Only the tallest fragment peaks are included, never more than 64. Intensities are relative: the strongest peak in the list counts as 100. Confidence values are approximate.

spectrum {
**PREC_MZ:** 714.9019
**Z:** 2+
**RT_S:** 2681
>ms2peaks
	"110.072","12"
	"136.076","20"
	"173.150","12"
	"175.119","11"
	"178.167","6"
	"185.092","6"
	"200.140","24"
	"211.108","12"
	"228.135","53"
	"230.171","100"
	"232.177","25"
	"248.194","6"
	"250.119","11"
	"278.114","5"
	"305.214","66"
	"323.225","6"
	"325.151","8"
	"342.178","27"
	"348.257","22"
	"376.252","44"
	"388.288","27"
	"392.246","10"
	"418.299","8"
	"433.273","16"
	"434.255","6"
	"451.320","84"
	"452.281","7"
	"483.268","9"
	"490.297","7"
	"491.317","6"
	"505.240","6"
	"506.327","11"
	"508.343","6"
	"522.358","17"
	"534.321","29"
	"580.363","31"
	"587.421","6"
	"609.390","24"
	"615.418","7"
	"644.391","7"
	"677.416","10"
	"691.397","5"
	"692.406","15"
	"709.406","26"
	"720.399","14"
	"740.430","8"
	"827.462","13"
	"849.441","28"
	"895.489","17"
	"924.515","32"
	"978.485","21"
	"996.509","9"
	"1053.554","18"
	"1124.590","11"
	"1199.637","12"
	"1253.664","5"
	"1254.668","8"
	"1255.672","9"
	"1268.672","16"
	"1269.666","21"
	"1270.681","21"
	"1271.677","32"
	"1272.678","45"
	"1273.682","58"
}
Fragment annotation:
305.214: cleaved tag
348.257: a1
376.252: b1
433.273: b2
451.320: y1
506.327: a3
534.321: b3
580.363: y2
691.397: y3-H2O
692.406: a4
709.406: y3
720.399: b4
849.441: b5
895.489: y4
978.485: b6
1053.554: y6
Likeliest peptide: [TMTpro]-AGTWEEK[TMTpro]
Posterior probability: 0.99
Alternatives: none
Molecular formula: C52[13C]14H103N11[15N]4O19
Theoretical neutral mass: 1427.7906 Da
Matched intensity: 36%
Backbone bonds with an ion: 6 of 6

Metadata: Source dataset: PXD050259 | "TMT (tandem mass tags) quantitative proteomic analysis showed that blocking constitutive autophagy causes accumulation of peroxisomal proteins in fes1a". Sampled organism(s): Arabidopsis thaliana. The study asks how autophagy contributes to acquired thermotolerance in Arabidopsis lacking the HSP70 co-chaperone FES1a. atg7 and atg7 fes1a seedlings were heat-acclimated, exposed to lethal heat stress and allowed to recover for 24 h, with unstressed seedlings as controls, in three biological replicates. Proteomes were compared by TMT quantitative proteomics. Experimental condition: material: seedlings; medium: MS solid medium. The peptides result from digestion with trypsin. How were the spectra acquired? On Q Exactive HF, using HCD.